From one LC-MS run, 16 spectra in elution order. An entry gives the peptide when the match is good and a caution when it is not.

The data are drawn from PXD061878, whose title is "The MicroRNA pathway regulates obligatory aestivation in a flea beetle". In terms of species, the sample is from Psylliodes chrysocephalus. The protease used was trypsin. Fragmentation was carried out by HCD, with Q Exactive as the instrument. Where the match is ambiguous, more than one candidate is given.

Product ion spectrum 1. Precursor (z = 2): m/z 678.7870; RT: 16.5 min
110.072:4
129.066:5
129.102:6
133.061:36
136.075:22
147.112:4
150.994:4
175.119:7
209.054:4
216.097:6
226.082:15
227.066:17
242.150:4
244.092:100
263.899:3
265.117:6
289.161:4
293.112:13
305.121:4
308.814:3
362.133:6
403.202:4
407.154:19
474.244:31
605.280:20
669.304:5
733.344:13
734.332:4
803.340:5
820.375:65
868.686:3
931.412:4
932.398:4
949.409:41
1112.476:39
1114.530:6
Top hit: DQYESQMANNR with an M+1 precursor
ID confidence: 99%
Calculated mass: 1354.5572 Da
Backbone bonds with an ion: 9 of 10
Organism: Psylliodes chrysocephalus
Peak labels:
b(2): 244.092
y(7): 820.375
y(8): 949.409
y(9): 1112.476
y(4): 474.244
imm(Y): 136.075
y(5): 605.280
b(3): 407.154
b(2)-NH3: 227.066
b(2)-H2O: 226.082
y(6): 733.344
int YE: 293.112
y(1): 175.119
a(2): 216.097
int YE-CO: 265.117
y(7)-NH3: 803.340
y(8)-H2O: 931.412
y(3): 403.202
y(2): 289.161
y(8)-NH3: 932.398

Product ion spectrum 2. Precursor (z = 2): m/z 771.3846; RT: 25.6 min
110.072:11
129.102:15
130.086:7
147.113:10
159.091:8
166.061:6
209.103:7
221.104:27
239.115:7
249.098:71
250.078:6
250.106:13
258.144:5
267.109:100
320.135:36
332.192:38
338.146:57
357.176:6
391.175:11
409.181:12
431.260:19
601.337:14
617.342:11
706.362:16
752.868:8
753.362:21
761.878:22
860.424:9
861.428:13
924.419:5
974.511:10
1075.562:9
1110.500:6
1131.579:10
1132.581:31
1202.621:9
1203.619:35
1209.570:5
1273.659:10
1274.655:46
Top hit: EHAAGTINEWVGQK with an M+2 precursor
ID confidence: 99%
Calculated mass: 1538.7478 Da
Backbone bonds with an ion: 8 of 13
Organism: Psylliodes chrysocephalus
Peak labels:
b(2): 267.109
b(2)-H2O: 249.098
b(3): 338.146
y(12) isotope: 1274.655
y(3): 332.192
b(3)-H2O: 320.135
y(11) isotope: 1203.619
y(10) isotope: 1132.581
y(4): 431.260
y(1)-H2O: 129.102
y(7) isotope: 861.428
b(4): 409.181
b(4)-H2O: 391.175
y(5): 617.342
imm(H): 110.072
y(1): 147.113
y(12): 1273.659
y(10): 1131.579
y(11): 1202.621
y(7): 860.424
imm(W): 159.091
a(2): 239.115
y(1)-NH3: 130.086
int HA: 209.103
int INE: 357.176
y(2)-NH3: 258.144

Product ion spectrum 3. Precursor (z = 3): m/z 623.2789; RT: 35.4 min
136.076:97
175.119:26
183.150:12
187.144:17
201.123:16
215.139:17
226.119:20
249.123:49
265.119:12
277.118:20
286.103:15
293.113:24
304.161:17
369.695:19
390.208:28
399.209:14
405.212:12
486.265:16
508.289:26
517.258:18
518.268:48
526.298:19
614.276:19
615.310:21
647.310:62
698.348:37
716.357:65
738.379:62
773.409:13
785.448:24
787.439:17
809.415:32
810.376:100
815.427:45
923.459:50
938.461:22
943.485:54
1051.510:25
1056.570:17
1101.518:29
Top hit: FEDC[+57.0215]TLYEAPDHLEK with an M+1 precursor
ID confidence: 90%
Calculated mass: 1865.8142 Da
Backbone bonds with an ion: 6 of 14
Organism: Psylliodes chrysocephalus
Peak labels:
imm(Y): 136.076
y(6): 738.379
a(2): 249.123
y(7): 809.415
y(9): 1101.518
y(4)-H2O: 508.289
y(8): 938.461
b(2): 277.118
y(4): 526.298
y(6) 2+: 369.695
y(7) 2+: 405.212

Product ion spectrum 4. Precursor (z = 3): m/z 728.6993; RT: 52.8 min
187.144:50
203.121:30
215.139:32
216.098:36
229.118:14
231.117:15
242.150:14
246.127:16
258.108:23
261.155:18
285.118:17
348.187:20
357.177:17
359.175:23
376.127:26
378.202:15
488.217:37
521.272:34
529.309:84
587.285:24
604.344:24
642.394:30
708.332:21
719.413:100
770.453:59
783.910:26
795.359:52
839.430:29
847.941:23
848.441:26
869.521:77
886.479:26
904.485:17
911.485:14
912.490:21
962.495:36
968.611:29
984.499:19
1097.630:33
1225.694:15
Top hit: TNC[+57.0215]IQSFIEKPQEFISNK with an M+1 precursor
ID confidence: 90%
Calculated mass: 2182.0729 Da
Backbone bonds with an ion: 7 of 17
Organism: Psylliodes chrysocephalus
Peak labels:
b(2): 216.098
y(8): 962.495
y(14)-NH3 2+: 839.430
y(13) 2+: 783.910
y(14) 2+ isotope: 848.441
b(3): 376.127
y(14) 2+: 847.941
y(3): 348.187
y(16) 2+: 984.499
y(2): 261.155
y(15) 2+: 904.485

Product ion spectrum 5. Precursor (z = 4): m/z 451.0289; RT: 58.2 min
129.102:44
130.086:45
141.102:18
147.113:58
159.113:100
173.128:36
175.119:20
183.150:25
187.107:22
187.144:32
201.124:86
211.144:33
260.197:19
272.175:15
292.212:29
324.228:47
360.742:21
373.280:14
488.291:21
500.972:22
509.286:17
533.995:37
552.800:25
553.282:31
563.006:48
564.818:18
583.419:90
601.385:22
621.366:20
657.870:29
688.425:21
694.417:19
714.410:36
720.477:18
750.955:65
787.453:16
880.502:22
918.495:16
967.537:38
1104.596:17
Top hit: LSVIDRWPIHPLLIK with an M+1 precursor
ID confidence: 99%
Calculated mass: 1799.0822 Da
Backbone bonds with an ion: 11 of 14
Organism: Psylliodes chrysocephalus
Peak labels:
int SV-CO: 159.113
y(5): 583.419
b(2): 201.124
y(12) 2+: 750.955
y(1): 147.113
y(14) 3+: 563.006
int PLL: 324.228
y(1)-NH3: 130.086
y(1)-H2O: 129.102
b(8): 967.537
y(13) 3+: 533.995
b(12) 2+: 714.410
a(2): 173.128
int PI: 211.144
y(3) 2+: 187.144
b(11) 2+: 657.870
y(5) 2+: 292.212
int PI-CO: 183.150
int SV: 187.107
y(12) 3+: 500.972
y(6) 2+: 360.742
y(11) 2+: 694.417
y(2): 260.197
y(6): 720.477
y(3): 373.280

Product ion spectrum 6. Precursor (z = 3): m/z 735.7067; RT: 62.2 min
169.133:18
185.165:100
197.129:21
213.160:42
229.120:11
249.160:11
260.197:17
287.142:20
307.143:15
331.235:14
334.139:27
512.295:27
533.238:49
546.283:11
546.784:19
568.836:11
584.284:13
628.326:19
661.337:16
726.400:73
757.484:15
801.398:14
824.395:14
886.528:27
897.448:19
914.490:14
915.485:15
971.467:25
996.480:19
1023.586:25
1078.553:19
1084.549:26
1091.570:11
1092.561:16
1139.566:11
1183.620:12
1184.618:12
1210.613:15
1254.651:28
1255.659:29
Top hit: IVEETDYVAVLFYKPEC[+57.0215]K with an M+2 precursor
ID confidence: 99%
Calculated mass: 2202.0919 Da
Backbone bonds with an ion: 9 of 17
Organism: Psylliodes chrysocephalus
Peak labels:
a(2): 185.165
y(4): 533.238
b(2): 213.160
y(10) isotope: 1255.659
y(10): 1254.651
y(8): 1084.549
y(7): 971.467
y(5): 661.337
y(2): 307.143
y(6): 824.395
y(9) isotope: 1184.618
y(9): 1183.620

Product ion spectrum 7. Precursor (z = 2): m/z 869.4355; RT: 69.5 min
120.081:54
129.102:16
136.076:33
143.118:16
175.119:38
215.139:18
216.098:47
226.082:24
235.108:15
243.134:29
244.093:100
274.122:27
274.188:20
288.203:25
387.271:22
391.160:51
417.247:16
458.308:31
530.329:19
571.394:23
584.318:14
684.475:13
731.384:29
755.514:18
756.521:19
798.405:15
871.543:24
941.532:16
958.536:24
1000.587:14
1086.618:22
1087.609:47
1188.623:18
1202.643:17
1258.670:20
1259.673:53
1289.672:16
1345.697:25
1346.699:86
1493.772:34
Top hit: NEFSGDSEDALLAIVR with an M+2 precursor
ID confidence: 99%
Calculated mass: 1734.8424 Da
Backbone bonds with an ion: 11 of 15
Organism: Psylliodes chrysocephalus
Peak labels:
b(2): 244.093
y(13) isotope: 1346.699
imm(F): 120.081
y(12) isotope: 1259.673
b(3): 391.160
a(2): 216.098
y(1): 175.119
y(4): 458.308
y(13): 1345.697
b(2)-H2O: 226.082
y(5): 571.394
y(10): 1086.618
y(3): 387.271
y(2): 274.188
y(12): 1258.670
y(7) isotope: 756.521
y(7): 755.514
int FS: 235.108
y(6): 684.475

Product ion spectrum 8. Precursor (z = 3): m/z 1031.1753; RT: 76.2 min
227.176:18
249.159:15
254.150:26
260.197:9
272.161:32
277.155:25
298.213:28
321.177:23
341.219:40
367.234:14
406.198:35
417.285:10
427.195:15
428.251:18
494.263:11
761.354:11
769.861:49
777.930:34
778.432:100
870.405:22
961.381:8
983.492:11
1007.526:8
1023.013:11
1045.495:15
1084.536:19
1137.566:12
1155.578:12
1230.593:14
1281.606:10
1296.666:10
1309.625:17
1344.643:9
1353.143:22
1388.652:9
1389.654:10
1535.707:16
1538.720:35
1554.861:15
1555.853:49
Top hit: AVTISGTGEAITQC[+57.0215]IYHIC[+57.0215]NVMLESPPK with an M+2 precursor
ID confidence: 90%
Calculated mass: 3088.5032 Da
Backbone bonds with an ion: 8 of 27
Organism: Psylliodes chrysocephalus
Peak labels:
y(3): 341.219
b(3): 272.161
b(3)-H2O: 254.150
y(24) 2+: 1353.143
y(4): 428.251
y(23) 2+: 1309.625
y(17) 2+: 1045.495
y(21) 2+: 1230.593
b(4)-H2O: 367.234
y(19) 2+: 1137.566

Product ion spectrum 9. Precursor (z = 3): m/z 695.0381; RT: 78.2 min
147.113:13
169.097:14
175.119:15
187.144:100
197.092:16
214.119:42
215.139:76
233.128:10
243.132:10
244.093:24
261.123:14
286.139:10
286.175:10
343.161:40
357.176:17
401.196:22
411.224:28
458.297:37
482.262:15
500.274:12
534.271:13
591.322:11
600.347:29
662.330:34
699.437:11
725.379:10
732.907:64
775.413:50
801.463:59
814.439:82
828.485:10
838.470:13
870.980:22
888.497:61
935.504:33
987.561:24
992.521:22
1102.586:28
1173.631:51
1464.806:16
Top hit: VNEIYPYLLQELQPTLK with a sodium ion in place of a proton (+21.982 Da); the site is not settled
ID confidence: 90%
Organism: Psylliodes chrysocephalus
Peak labels:
y(13) 2+: 814.439
y(12) 2+: 732.907
b(2): 214.119
b(3): 343.161
y(4): 458.297
y(15) 2+: 935.504
y(14) 2+: 870.980
int NEI: 357.176
b(2)-NH3: 197.092
y(12): 1464.806
y(1): 147.113
y(6): 699.437

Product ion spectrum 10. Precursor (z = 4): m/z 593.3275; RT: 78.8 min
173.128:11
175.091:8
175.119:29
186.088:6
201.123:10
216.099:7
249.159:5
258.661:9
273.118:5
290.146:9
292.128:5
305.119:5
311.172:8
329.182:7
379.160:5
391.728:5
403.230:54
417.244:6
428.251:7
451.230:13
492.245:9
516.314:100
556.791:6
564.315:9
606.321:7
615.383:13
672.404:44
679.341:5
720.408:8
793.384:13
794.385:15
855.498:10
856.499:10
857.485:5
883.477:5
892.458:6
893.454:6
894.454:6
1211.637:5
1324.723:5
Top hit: LSQYIDALAHVLSTGQGVILDR with an M+1 precursor
ID confidence: 99%
Calculated mass: 2368.2751 Da
Backbone bonds with an ion: 13 of 21
Organism: Psylliodes chrysocephalus
Peak labels:
y(4): 516.314
y(3): 403.230
y(6): 672.404
y(1): 175.119
y(5): 615.383
a(2): 173.128
b(2): 201.123
b(4): 492.245
y(4) 2+: 258.661
y(2): 290.146
b(3)-H2O: 311.172
b(3): 329.182
b(11) 2+: 606.321
int SQ: 216.099
int GQ: 186.088
b(10) 2+: 556.791
b(12): 1324.723
b(11): 1211.637
int SQY: 379.160
y(8): 857.485
y(7)-H2O 2+: 391.728
y(2)-NH3: 273.118
int QY: 292.128

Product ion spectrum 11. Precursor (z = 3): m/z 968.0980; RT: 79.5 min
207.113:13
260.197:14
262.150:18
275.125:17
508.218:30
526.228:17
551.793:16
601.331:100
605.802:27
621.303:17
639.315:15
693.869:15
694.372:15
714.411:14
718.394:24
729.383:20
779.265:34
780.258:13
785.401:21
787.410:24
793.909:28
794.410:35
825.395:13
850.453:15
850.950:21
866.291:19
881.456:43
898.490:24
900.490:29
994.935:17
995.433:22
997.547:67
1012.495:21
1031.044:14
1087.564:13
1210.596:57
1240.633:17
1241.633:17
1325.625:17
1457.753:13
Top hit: SFYGALWSPADGYC[+57.0215]DPTMYC[+57.0215]NALIK with an M+2 precursor
ID confidence: 90%
Calculated mass: 2899.2656 Da
Backbone bonds with an ion: 10 of 24
Organism: Psylliodes chrysocephalus
Peak labels:
y(10): 1210.596
y(7): 881.456
b(5)-H2O: 508.218
y(10) 2+: 605.802
y(6): 718.394
y(17) 2+ isotope: 995.433
y(8): 1012.495
y(11): 1325.625
b(6)-H2O: 621.303
b(5): 526.228
y(17) 2+: 994.935
b(6): 639.315
y(2): 260.197
b(7): 825.395
a(2): 207.113

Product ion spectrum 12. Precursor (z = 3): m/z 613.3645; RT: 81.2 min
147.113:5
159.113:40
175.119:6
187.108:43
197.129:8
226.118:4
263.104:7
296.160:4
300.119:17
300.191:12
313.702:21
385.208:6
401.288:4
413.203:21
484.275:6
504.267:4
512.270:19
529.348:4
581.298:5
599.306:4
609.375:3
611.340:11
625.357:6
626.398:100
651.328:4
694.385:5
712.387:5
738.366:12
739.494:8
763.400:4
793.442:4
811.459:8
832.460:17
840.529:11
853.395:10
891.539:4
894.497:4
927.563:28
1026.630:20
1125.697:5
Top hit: SVLPSDLVVSTLPQLIR with an M+1 precursor
ID confidence: 99%
Calculated mass: 1836.0720 Da
Backbone bonds with an ion: 12 of 16
Organism: Psylliodes chrysocephalus
Peak labels:
y(5): 626.398
b(2): 187.108
a(2): 159.113
y(8): 927.563
y(5) 2+: 313.702
int LPSD: 413.203
y(9): 1026.630
int PSDLV: 512.270
int PSD: 300.119
b(3): 300.191
y(7): 840.529
int PSDLVV: 611.340
b(8): 811.459
y(1): 175.119
b(5): 484.275
b(7): 712.387
y(10): 1125.697
b(6)-H2O: 581.298
b(8)-H2O: 793.442
b(6): 599.306
int PQ: 226.118
y(4): 529.348
y(3): 401.288
y(5)-NH3: 609.375

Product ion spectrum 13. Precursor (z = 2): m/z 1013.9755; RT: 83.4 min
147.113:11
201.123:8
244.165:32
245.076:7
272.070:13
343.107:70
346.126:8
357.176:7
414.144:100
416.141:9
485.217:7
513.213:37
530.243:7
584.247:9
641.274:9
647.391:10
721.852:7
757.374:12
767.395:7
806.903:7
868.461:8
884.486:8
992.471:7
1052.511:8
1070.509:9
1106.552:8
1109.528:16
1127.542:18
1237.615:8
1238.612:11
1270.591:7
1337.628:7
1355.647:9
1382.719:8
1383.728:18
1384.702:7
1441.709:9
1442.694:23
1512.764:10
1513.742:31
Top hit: ISEEAC[+57.0215]QSAQDHINSIPK
ID confidence: 25%
Peak labels:
y(2): 244.165
y(1): 147.113
b(2): 201.123
b(5): 530.243

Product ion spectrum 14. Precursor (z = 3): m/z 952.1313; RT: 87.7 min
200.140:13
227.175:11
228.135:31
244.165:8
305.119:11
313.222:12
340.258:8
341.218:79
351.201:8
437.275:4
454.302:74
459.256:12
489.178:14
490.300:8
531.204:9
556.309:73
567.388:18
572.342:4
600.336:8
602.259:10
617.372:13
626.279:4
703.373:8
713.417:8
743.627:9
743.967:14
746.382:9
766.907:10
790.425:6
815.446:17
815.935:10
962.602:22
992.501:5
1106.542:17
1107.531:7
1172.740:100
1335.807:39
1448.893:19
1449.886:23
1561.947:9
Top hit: DVDNSITSIIEWSSSINTTSFPPTNK with an M+1 precursor
ID confidence: 90%
Calculated mass: 2852.3716 Da
Backbone bonds with an ion: 6 of 25
Organism: Psylliodes chrysocephalus
Peak labels:
y(5): 556.309
y(10): 1106.542
y(4): 459.256
b(5): 531.204
y(6): 703.373
y(9): 992.501
b(6)-H2O: 626.279

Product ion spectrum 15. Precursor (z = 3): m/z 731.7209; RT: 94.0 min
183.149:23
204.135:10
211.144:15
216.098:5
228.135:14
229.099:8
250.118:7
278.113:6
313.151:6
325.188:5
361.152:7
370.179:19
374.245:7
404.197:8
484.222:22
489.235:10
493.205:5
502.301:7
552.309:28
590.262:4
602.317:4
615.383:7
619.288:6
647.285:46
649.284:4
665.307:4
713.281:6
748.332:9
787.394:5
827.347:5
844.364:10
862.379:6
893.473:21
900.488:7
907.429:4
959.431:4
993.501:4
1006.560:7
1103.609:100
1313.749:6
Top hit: C[+57.0215]LLNYTNPLPLYDIQGIGK with an M+1 precursor
ID confidence: 90%
Calculated mass: 2191.1347 Da
Backbone bonds with an ion: 7 of 18
Organism: Psylliodes chrysocephalus
Peak labels:
y(10): 1103.609
b(5)-NH3: 647.285
y(10) 2+: 552.309
int PL-CO: 183.149
b(4)-NH3: 484.222
y(8): 893.473
int PL: 211.144
int LN: 228.135
int PLYD: 489.235
y(2): 204.135
b(6)-NH3: 748.332
y(6): 615.383
int NY-CO: 250.118
y(5): 502.301
y(9): 1006.560
b(7)-NH3: 862.379
y(12): 1313.749
int NY: 278.113
int TNP: 313.151
int TN: 216.098
int NPL: 325.188
int NYTN: 493.205
b(8)-NH3: 959.431
int PLYDI: 602.317

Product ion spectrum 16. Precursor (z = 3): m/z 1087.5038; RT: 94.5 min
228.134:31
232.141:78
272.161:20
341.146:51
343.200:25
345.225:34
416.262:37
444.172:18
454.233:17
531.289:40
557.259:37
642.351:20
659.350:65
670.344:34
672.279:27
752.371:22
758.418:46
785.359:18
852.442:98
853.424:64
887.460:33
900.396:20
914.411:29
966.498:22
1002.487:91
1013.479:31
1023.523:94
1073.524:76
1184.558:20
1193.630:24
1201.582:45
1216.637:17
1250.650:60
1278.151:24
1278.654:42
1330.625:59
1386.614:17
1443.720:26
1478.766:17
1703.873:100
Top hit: INVDDIDEVQDELADMLEQADEVQDALGR with an M+2 precursor
ID confidence: 90%
Other contenders: INVDDIDEVQ[+0.9840]DELADMLEQADEVQDALGR with an M+1 precursor (confidence 5%)
Calculated mass: 3257.4882 Da
Backbone bonds with an ion: 17 of 28
Organism: Psylliodes chrysocephalus
Peak labels, taking the likeliest candidate:
y(9): 1002.487
y(2): 232.141
y(10): 1073.524
y(6): 659.350
y(12): 1330.625
y(7): 758.418
y(11): 1201.582
y(5): 531.289
b(5): 557.259
y(4): 416.262
y(3): 345.225
b(6): 670.344
y(8): 887.460
b(9): 1013.479
b(2): 228.134
b(8): 914.411
y(13): 1443.720
a(6): 642.351
y(11)-NH3: 1184.558
int NVDD: 444.172